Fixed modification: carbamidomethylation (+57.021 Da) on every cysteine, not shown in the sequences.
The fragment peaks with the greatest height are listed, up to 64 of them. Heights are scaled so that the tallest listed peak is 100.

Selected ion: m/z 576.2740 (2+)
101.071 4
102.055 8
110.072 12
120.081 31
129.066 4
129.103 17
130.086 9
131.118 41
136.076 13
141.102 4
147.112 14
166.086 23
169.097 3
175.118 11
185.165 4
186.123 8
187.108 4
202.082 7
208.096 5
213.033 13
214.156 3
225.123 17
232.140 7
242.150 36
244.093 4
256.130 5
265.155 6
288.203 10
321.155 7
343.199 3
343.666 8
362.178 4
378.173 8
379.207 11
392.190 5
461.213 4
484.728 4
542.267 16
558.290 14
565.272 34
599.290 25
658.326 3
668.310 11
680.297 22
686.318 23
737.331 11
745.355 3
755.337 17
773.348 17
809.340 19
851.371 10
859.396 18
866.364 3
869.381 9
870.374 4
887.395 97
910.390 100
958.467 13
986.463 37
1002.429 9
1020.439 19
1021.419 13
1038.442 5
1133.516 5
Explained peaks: b10 = 887.395 | b11 = 986.463 | immonium F = 120.081 | b7 = 599.290 | y1 = 166.086 | b8 = 686.318 | a10 = 859.396 | b9-18 = 755.337 | b9 = 773.348 | b6 = 542.267 | a11 = 958.467 | b8-18 = 668.310 | b10-18 = 869.381 | b9-18^2 = 378.173 | b8^2 = 343.666 | immonium E = 102.055 | y2 = 265.155 | int(GGE) = 244.093 | b10-17 = 870.374 | b11-18^2 = 484.728 | a8 = 658.326 | a9 = 745.355
Peptide matches:
#1 RAAGGEGSSNVF - secure, 99%
Formula: C47H74N16O18; Theoretical neutral mass: 1150.5367 Da; Error: -2.8 ppm; Share of listed intensity explained: 41%; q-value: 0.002; From protein: Myosin regulatory light chain 2, skeletal muscle isoform A (mylpfa, O93409); Protein's organism: Danio rerio; Observed mass: 1150.533 Da; Termini: one end was not made by the enzyme

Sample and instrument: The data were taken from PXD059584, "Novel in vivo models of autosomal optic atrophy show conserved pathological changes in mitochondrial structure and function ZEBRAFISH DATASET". The sample is from Danio rerio. Conditions of this sample: material: larval heads. enzyme=trypsin. Analysis was carried out on Q Exactive. Multiply charged fragments may be listed at their singly charged m/z, since the data were charge-deconvoluted.